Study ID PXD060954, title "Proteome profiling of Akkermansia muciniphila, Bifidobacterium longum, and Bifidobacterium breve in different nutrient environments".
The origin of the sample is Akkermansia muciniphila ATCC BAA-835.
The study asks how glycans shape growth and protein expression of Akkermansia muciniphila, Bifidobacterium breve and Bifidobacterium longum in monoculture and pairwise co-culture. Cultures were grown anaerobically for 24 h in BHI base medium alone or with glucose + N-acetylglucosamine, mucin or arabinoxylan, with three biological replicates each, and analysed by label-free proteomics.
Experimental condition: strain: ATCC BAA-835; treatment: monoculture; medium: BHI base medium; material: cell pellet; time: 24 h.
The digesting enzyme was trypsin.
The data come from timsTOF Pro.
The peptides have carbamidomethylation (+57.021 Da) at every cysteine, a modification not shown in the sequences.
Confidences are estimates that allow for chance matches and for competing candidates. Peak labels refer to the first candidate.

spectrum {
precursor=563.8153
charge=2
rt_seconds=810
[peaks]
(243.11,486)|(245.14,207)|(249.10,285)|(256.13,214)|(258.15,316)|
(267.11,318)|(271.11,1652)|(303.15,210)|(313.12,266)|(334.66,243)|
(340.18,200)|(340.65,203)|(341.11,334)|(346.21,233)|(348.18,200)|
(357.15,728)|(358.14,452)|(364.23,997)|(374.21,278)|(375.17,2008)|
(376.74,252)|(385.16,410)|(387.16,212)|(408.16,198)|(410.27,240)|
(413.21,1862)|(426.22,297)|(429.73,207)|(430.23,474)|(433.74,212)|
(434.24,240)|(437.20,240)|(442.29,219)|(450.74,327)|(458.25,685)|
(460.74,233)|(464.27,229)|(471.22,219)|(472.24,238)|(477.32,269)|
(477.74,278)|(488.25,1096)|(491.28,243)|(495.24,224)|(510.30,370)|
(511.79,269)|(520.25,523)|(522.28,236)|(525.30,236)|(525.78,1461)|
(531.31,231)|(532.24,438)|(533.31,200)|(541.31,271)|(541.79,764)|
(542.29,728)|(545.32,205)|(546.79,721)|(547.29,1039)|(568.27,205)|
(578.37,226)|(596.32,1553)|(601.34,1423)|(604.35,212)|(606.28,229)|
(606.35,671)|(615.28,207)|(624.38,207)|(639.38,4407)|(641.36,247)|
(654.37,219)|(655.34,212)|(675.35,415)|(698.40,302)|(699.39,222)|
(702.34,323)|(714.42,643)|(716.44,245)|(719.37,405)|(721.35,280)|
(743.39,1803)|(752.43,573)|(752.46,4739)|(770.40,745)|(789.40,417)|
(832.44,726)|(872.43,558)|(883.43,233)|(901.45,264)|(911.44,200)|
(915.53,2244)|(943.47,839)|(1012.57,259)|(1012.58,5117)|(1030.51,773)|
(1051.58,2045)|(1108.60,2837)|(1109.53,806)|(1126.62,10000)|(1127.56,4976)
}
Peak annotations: 413.21: y(3) +HEK, 639.38: y(5) +LI, 752.46: y(6) +I, 376.74: y(6)^2+, 915.53: y(7) +Y, 1012.58: y(8) +P, 375.17: b(3) +NPY, 488.25: b(4) +I, 601.34: b(5) +L, 714.42: b(6) +I, 357.15: b(3)-H2O, 358.14: b(3)-NH3, 471.22: b(4)-NH3, 1126.62: precursor, 364.23: int(LIH), 374.21: int(PYI), 477.32: int(ILIH)
Likeliest peptide: NPYILIHEK
Probability: 99%
Elemental formula: C53H83N13O14
Intensity explained: 46%
Bonds covered: 6 of 8
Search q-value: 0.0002
Protein's organism: Akkermansia muciniphila
Neutral mass: 1125.616 Da
Specificity: one end was not made by the enzyme
Residues whose order the peaks leave open: H7-K9